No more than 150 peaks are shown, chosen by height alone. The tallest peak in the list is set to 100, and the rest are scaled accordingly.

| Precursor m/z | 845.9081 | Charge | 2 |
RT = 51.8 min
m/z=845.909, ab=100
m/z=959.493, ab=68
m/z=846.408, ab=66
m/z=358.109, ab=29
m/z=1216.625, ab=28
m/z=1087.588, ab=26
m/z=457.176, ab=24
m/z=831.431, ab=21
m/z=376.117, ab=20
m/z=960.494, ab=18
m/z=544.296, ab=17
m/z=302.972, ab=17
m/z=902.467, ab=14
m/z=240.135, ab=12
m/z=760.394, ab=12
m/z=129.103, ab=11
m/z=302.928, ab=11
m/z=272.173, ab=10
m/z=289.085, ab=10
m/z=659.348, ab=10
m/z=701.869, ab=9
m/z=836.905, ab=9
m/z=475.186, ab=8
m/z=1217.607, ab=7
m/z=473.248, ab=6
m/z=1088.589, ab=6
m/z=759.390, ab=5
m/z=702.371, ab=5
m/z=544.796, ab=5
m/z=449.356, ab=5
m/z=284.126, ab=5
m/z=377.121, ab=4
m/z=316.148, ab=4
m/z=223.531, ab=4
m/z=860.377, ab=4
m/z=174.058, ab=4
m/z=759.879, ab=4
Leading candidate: (+42.01)-MDSVEKGAATSVSNPR [firm, 99%]
Modifications: acetylation on the N-terminus
Calculated monoisotopic mass: 1689.7992 Da
Cleavages seen: 12 of 15
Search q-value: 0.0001
Organism: Homo sapiens
Measured neutral mass: 1689.802 Da
Order not fixed by the main ion series: S11-V12, S13-N14, P15-R16
Marked peaks:
- y2, 272.17
- y4, 473.25
- y6, 659.35
- y7, 760.39
- y8, 831.43
- y9, 902.47
- y10, 959.49
- y11, 1087.59
- y11++, 544.30
- y12, 1216.63
- y14++, 701.87
- y15++, 759.39
- b1, 174.06
- b2, 289.09
- b3, 376.12
- b4, 475.19
- b8, 860.38
- b3-H2O, 358.11
- b4-H2O, 457.18
- precursor-H2O++, 836.91
- precursor++, 845.91
- internal-SVE, 316.15
- b3 M+1, 377.12
- y11++ M+1, 544.80
- y14++ M+1, 702.37
- precursor++ M+1, 846.41
- y10 M+1, 960.49
- y11 M+1, 1088.59

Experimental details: The sample was taken from Homo sapiens. Whole cell NP-40 extracts; FLAG M2 agarose immunoprecipitation; on-bead trypsin digestion after reduction/alkylation; nanoLC C18 25 cm, 50-min gradient; Q Exactive HF data-dependent top10 acquisition, label free. Conditions of this sample: strain: HEK293; material: cells; extract: FLAG immunoprecipitation. The digestion used trypsin. Note that the data were acquired on Q Exactive HF with HCD fragmentation.